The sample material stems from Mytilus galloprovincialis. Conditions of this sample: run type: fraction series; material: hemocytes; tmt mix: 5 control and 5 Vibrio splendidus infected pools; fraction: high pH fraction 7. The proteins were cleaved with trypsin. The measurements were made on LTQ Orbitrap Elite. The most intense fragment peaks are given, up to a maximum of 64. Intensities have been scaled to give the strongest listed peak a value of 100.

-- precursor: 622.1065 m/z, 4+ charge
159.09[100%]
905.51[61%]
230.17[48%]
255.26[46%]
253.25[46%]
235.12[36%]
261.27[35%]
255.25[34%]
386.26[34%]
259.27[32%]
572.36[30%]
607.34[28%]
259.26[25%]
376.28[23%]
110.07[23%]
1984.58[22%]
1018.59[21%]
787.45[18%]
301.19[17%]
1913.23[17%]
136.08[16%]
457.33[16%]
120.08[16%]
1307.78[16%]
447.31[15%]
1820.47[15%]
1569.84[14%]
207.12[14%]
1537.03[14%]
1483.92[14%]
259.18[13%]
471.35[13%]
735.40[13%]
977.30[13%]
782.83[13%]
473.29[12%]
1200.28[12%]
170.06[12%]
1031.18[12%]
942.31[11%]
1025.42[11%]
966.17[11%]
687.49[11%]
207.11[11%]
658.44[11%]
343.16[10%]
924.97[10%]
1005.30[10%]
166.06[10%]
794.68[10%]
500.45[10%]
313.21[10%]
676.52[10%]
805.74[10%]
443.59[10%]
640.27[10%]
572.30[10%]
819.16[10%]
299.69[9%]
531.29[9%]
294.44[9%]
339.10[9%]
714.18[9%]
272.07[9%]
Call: VK[TMT6plex]DTNVISFPHLGIQC[Carbamidomethyl]AK[TMT6plex] - 99%
Chemical formula: C106[13C]8H187N27[15N]2O30S; Calculated mass: 2484.3928 Da; Precursor mass error: +1.6 ppm; Matched intensity: 26%; Bond coverage: 9 of 17; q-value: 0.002; Neutral mass: 2484.397 Da; Residues the ladder does not order: V1-K2, T4-N5, V6-H11, G13-I14
What each peak is:
905.51 → y6
230.17 → whole tag
572.36 → b3
607.34 → y3
376.28 → y1
110.07 → immonium H
1018.59 → y7
787.45 → b5
457.33 → b2
120.08 → immonium F
447.31 → y2
735.40 → y4